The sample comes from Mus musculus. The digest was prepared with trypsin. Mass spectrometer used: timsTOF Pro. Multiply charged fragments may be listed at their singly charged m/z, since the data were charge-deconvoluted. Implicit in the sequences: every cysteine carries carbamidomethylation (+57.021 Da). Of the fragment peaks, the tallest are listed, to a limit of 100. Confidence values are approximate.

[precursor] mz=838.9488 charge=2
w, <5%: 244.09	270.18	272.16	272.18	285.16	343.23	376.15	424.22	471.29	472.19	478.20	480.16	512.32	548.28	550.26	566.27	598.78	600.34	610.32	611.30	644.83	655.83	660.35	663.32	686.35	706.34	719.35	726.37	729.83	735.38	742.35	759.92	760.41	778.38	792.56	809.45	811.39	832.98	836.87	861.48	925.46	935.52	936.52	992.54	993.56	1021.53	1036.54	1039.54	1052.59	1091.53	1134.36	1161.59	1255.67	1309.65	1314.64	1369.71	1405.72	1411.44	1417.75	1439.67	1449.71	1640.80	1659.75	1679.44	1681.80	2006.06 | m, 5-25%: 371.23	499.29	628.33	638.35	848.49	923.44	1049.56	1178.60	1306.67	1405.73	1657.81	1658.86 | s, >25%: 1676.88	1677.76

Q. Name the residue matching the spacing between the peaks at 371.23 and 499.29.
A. They sit 128.06 apart, and that matches glutamine (Q) (residue mass 128.06).

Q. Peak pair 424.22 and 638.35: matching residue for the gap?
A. The peaks are 214.13 apart, matching lysine (K) with hydroxyisobutyrylation with residue mass 214.13.

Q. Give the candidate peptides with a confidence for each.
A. GTLVQEGGSPIK[+86.0368]YNK (0.90)

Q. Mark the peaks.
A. y3 = 424.22, y4 = 638.35, y6 = 848.49, y7 = 935.52, y8 = 992.54, y9 = 1049.56, y10 = 1178.60, y11 = 1306.67, y12 = 1405.73, b3 = 272.16, b4 = 371.23, b5 = 499.29, b6 = 628.33, b11 = 1039.54, y10-NH3 = 1161.59, y11-H2O++ = 644.83, b6-H2O = 610.32, b6-NH3 = 611.30, b9-H2O = 811.39, b11-H2O = 1021.53, a4 = 343.23, a5 = 471.29, a6 = 600.34, precursor = 1676.88, internal EGG = 244.09, y7 isotope = 936.52

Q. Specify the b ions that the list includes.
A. b3, b4, b5, b6 and b11.